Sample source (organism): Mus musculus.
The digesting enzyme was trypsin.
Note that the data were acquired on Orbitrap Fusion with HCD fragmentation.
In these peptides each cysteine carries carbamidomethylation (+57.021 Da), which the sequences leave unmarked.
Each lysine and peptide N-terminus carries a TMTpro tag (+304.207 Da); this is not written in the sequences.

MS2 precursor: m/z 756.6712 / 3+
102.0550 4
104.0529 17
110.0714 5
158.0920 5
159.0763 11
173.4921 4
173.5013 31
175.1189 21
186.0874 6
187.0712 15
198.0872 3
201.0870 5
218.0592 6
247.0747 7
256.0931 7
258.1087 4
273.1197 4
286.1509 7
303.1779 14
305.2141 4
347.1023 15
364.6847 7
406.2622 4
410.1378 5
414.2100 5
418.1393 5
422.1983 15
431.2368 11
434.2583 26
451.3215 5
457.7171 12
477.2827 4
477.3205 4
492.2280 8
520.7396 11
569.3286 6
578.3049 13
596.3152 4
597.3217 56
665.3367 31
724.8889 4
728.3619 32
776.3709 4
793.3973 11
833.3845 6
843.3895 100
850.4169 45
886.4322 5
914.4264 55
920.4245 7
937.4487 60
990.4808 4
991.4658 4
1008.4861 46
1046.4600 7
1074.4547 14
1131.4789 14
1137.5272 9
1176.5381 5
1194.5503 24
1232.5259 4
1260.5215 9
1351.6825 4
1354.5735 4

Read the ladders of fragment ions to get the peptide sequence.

From precursor m/z 756.6712 and charge 3+, the neutral mass comes to 2266.992 Da.

Start at 19.018 (water plus a proton) and follow the y series from the C-terminus:
y1 175.1189: +156.1011 = R
y2 303.1779: +128.0590 = Q
y3 431.2368: +128.0589 = Q
y4 578.3049: +147.0681 = F
y5 665.3367: +87.0318 = S
y6 793.3973: +128.0606 = Q
y7 850.4169: +57.0196 = G
y8 937.4487: +87.0318 = S
y9 1008.4861: +71.0374 = A
y10 1137.5272: +129.0411 = E
y11 1194.5503: +57.0231 = G
y12 1354.5735: +160.0232 = C(+57.02)
Delta mass, final y ion to intact peptide (MH+): 913.43 = an open gap

b series (read from the N-terminus; start 1.007, a proton):
b1 434.2583: +433.2510 = E with the terminal +304.21
b2 597.3217: +163.0634 = Y
b3 728.3619: +131.0402 = M
b4 843.3895: +115.0276 = D
b5 914.4264: +71.0369 = A
b6 1074.4547: +160.0283 = C(+57.02)
b7 1131.4789: +57.0242 = G
b8 1260.5215: +129.0426 = E

Assigned peptide EYMDACGEASGQSFQQR, theoretical mass 2266.991 Da.

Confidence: very high
Explained peaks: b4 (843.39); y8 (937.45); b2 (597.32); b5 (914.43); y9 (1008.49); y7 (850.42); b3 (728.36); y5 (665.34); b1 (434.26); y11 (1194.55); y1 (175.12); M immonium (104.05); int. DAC (347.10); int. DA (187.07); y2 (303.18); b6 (1074.45); b7 (1131.48); y4 (578.30); y3 (431.24); y6 (793.40); int. AS (159.08); b8 (1260.52); y10 (1137.53); int. MD (247.07); a6 (1046.46); y8-NH3 (920.42); y2-NH3 (286.15); int. CG (218.06); y7-NH3 (833.38); int. GQ (186.09); a2 (569.33); a5 (886.43); int. ACGE (418.14); int. EA (201.09); int. YMD (410.14); y1-NH3 (158.09); y11-H2O (1176.54); y3-NH3 (414.21); E immonium (102.06); cleaved tag (305.21); a1 (406.26); int. SGQ (273.12); y9-NH3 (991.47); y6-NH3 (776.37); y9-H2O (990.48); y12 (1354.57); a8 (1232.53); int. GEA (258.11)